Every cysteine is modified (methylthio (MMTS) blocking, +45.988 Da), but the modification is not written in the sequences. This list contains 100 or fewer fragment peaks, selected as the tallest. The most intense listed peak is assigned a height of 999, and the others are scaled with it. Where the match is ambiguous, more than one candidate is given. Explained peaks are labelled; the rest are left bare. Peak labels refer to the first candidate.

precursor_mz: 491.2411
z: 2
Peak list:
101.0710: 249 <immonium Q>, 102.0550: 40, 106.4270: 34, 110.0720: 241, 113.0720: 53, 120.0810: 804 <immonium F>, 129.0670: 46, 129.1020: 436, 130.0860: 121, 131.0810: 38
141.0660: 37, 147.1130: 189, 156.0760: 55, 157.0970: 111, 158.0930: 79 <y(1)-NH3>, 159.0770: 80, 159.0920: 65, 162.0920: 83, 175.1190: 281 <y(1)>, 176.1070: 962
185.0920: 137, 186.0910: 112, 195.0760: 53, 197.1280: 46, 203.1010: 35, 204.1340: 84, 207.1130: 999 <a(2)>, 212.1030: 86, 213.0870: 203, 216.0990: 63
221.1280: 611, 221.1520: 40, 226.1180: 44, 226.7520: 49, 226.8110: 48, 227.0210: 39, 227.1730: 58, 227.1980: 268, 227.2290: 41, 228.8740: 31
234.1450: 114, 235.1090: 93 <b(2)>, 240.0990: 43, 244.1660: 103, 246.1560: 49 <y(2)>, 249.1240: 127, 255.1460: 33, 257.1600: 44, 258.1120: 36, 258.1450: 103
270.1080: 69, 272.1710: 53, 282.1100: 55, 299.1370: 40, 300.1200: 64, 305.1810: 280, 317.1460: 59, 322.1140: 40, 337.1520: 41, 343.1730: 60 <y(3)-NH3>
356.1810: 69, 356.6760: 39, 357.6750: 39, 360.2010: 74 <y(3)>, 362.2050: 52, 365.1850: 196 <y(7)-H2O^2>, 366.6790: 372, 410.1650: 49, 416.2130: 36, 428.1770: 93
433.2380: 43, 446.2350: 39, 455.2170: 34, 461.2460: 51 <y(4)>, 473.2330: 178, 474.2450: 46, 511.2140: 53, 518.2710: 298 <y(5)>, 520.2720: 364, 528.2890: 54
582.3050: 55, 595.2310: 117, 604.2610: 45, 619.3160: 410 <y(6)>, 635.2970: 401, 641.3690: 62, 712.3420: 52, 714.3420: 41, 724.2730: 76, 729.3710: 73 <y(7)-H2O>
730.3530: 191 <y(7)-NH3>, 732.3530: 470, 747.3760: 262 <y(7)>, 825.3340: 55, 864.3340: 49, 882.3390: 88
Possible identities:
#1 SFQTGTNAR	0.99
Chemical formula: C40H64N14O15; Calculated monoisotopic mass: 980.4676 Da; Mass error: +0.1 ppm; Matched intensity: 32%; Bond coverage: 7 of 8; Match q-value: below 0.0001; Protein match: Protein transport protein Sec24A (SEC24A, O95486); Species: Homo sapiens; Stretches of unproven order: S1-F2

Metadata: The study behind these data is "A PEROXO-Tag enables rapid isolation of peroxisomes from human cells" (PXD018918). The sample was sourced from Homo sapiens. Digestion was done with trypsin. What were the spectra measured on? Q Exactive HF-X.